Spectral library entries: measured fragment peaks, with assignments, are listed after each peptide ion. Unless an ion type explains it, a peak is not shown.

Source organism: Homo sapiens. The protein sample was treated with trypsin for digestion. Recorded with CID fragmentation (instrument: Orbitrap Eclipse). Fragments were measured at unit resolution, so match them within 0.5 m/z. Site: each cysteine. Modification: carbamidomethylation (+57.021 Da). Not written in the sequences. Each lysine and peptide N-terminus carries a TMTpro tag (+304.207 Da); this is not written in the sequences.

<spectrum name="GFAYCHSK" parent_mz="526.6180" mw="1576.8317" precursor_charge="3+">
<m_z>418.30 451.30 538.33 552.34 564.29 580.34 743.40 903.40 904.42</m_z>
<i>23 92 82 100 75 40 53 55 27</i>
<ann>"y4^2" "y1" "y2" "a3" "b7^2" "b3" "b4" "b5" "b5 13C"</ann>
</spectrum>
Estimated probability: 99%

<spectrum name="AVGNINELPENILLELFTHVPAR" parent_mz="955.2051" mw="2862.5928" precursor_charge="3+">
<m_z>343.24 501.79 646.40 680.38 759.53 785.08 827.49 873.49 875.22 1002.59 1003.56 1069.61 1070.60 1115.66 1116.66 1182.71 1183.74 1211.85 1261.50 1295.72 1296.65 1749.01 1749.97</m_z>
<i>16 23 16 24 18 91 32 15 65 30 15 27 15 100 38 30 16 19 71 23 18 23 19</i>
<ann>"y3" "b7^2" "b4" "y6" "b5" "b12^2" "y7" "b6" "y15^2" "b7" "b7 13C" "y9" "y9 13C" "b8" "b8 13C" "y10" "y10 13C" "b19^2" "b20^2" "y11" "y11 13C" "y15" "y15 13C"</ann>
</spectrum>
Estimated probability: 99%